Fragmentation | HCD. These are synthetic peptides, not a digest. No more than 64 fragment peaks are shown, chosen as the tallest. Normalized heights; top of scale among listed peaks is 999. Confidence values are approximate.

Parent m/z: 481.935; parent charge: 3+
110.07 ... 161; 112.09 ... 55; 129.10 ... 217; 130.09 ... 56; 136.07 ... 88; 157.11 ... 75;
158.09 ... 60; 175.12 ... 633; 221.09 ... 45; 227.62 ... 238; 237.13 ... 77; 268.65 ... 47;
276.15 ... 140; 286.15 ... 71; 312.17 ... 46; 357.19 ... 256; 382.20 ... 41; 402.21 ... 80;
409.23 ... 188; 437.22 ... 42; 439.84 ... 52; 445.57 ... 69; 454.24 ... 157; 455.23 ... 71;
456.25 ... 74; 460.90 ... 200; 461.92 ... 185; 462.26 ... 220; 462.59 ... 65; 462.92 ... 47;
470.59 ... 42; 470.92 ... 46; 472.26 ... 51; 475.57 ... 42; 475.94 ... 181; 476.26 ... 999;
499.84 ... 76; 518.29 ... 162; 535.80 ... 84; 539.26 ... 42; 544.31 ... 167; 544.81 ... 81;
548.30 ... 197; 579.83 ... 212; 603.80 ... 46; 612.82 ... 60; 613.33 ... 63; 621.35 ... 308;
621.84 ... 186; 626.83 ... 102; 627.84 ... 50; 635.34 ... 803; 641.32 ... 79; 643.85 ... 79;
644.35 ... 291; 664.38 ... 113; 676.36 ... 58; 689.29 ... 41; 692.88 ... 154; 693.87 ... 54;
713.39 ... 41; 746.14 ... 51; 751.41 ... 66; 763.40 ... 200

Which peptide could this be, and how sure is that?
1. REAPPLSQRPHR (0.99)

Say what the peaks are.
476.26: prec-NH3+++, 635.34: b11++, 175.12: y1, 644.35: y11++, 357.19: b3, 227.62: b4++, 579.83: y10++, 763.40: y6-NH3, 548.30: y4-NH3, 409.23: y3, 475.94: prec-H2O+++, 544.31: y9++, 518.29: b9++, 110.07: imm H, 454.24: b4, 276.15: b5++, 664.38: b6, 626.83: b11-NH3++, 535.80: y9-NH3++, 157.11: y1-H2O, 286.15: b2, 751.41: b7, 158.09: y1-NH3, 676.36: y5-NH3, 112.09: imm R-NH3, 437.22: b4-NH3, 382.20: y6-NH3++

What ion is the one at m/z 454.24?
The peak at m/z 454.24 is the ion b4, which here means the first 4 residues (REAP), charge 1+.

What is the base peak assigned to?
Peak at m/z 476.26, assigned prec-NH3+++: the whole peptide after loss of ammonia.

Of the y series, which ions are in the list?
y1, y3, y9, y10 and y11.